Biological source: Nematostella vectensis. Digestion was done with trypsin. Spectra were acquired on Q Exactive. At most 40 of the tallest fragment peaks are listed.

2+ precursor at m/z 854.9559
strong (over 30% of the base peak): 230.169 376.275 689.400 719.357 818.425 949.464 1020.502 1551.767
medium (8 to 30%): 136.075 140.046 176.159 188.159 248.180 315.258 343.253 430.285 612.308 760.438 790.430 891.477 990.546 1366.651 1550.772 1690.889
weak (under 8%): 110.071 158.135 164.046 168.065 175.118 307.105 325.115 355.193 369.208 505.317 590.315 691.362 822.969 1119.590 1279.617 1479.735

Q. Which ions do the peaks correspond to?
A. 376.28 = y1 +K(tmt), 505.32 = y2 +E, 689.40 = y4 +PS, 760.44 = y5 +A, 891.48 = y6 +M, 990.55 = y7 +V, 1119.59 = y8 +E, 1279.62 = y9 +C(cam), 1366.65 = y10 +S, 343.25 = b1 +(tmt)-I, 430.29 = b2 +S, 590.32 = b3 +C(cam), 719.36 = b4 +E, 818.43 = b5 +V, 949.46 = b6 +M, 1020.50 = b7 +A, 315.26 = a1, 691.36 = a4, 790.43 = a5, 230.17 = cleaved tag

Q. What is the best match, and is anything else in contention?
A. (tmt)-ISC(cam)EVMAPSEK(tmt)
Est. probability: 99%
Lower-ranked matches: none

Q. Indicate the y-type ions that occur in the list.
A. y1, y2, y4, y5, y6, y7, y8, y9 and y10.

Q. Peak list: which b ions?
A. b1, b2, b3, b4, b5, b6 and b7.

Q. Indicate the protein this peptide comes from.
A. Oxysterol-binding protein (NEMVEDRAFT_v1g213187, A7SJE8), residues 520 to 530.